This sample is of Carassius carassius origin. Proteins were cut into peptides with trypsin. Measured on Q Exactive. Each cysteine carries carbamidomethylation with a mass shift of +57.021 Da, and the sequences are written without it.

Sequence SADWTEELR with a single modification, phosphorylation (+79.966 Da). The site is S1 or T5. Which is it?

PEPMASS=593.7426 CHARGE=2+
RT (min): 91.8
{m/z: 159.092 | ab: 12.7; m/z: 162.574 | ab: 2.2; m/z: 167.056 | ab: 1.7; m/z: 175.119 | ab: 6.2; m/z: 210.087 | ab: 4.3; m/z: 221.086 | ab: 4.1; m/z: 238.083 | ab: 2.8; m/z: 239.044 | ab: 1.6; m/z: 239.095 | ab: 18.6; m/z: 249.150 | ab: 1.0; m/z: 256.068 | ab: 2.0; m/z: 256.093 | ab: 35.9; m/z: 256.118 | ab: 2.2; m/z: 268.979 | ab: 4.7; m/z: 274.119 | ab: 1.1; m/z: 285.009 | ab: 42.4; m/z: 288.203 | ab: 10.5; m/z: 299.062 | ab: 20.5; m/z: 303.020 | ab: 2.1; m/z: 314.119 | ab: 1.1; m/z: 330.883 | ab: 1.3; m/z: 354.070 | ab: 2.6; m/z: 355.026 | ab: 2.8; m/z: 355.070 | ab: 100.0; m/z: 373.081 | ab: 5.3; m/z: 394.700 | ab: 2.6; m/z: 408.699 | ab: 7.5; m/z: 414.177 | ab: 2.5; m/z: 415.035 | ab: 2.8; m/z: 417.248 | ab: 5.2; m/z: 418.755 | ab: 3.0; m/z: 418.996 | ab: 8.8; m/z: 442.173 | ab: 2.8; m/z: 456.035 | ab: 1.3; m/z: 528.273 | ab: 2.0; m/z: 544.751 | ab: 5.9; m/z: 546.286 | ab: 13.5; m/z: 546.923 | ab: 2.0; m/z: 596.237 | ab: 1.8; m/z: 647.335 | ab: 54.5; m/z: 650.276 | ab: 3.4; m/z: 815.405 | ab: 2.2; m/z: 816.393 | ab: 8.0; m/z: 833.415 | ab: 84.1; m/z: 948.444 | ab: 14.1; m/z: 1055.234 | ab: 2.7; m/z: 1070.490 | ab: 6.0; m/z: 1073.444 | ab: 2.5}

S[Phospho]ADWTEELR, with S1 as the site. The observation of y5 at 647.335, y6 at 833.415 and y7 at 948.444 is consistent with S1 and inconsistent with T5.

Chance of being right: 99%
Labelled peaks: 159.09 (W immonium), 175.12 (y1), 239.04 (b2), 256.09 (b3-H3PO4), 288.20 (y2), 354.07 (b3), 408.70 (y6-NH3 2+), 417.25 (y3), 442.17 (b4-H3PO4), 528.27 (y4-H2O), 544.75 (p-H3PO4 2+), 546.29 (y4), 647.34 (y5), 815.41 (y6-H2O), 816.39 (y6-NH3), 833.42 (y6), 948.44 (y7)